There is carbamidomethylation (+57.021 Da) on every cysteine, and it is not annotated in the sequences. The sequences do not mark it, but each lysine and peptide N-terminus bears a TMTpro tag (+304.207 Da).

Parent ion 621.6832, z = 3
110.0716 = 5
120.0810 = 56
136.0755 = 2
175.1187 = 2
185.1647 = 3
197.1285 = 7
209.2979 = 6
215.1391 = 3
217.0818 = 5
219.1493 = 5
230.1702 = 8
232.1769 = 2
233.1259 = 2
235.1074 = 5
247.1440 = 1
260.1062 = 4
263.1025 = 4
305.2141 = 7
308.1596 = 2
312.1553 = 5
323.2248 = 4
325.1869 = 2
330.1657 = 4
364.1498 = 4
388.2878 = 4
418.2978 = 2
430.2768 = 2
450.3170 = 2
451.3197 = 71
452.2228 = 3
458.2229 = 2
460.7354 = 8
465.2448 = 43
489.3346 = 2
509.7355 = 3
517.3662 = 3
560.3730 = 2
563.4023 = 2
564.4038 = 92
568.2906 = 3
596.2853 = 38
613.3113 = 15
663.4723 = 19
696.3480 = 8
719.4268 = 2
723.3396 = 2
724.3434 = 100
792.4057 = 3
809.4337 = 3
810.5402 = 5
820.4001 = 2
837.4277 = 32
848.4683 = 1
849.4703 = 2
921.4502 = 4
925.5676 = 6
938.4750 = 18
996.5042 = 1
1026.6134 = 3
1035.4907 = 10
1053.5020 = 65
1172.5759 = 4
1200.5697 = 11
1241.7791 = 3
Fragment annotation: 451.3197 is y1 +K; 564.4038 is y2 +L; 663.4723 is y3 +V; 810.5402 is y4 +F; 925.5676 is y5 +D; 1026.6134 is y6 +T; 465.2448 is b1 +C; 596.2853 is b2 +M; 724.3434 is b3 +Q; 837.4277 is b4 +L; 938.4750 is b5 +T; 1053.5020 is b6 +D; 1200.5697 is b7 +F; 820.4001 is b4-NH3; 921.4502 is b5-NH3; 1035.4907 is b6-H2O; 568.2906 is a2; 696.3480 is a3; 809.4337 is a4; 1172.5759 is a7; 197.1285 is internal LT-H2O; 215.1391 is internal LT; 217.0818 is internal TD; 219.1493 is internal FV-CO; 235.1074 is internal DF-CO; 247.1440 is internal FV; 260.1062 is internal MQ; 263.1025 is internal DF; 312.1553 is internal LTD-H2O; 330.1657 is internal LTD; 364.1498 is internal TDF; 458.2229 is internal QLTD; 120.0810 is immonium F; 305.2141 is tag ion
Sequence: CMQLTDFVLK
Probability: 99%
Elemental formula: C71[13C]14H141N15[15N]4O22S2
Precursor error: -0.7 ppm
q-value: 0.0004
From protein: Large ribosomal subunit protein eL14 (RPL14, A0A9F2R547)
Location: 54-63
Taxon: Python bivittatus

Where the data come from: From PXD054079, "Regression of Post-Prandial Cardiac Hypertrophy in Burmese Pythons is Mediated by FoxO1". Organism(s): Python bivittatus. The sample: material: heart ventricle tissue; mixed: pooled feeding timepoints (TMT multiplex). Digestion: trypsin. Instrument of acquisition: Q Exactive HF-X. These are deconvoluted peaks, so an ion of higher charge, the precursor included, can appear at its 1+ m/z.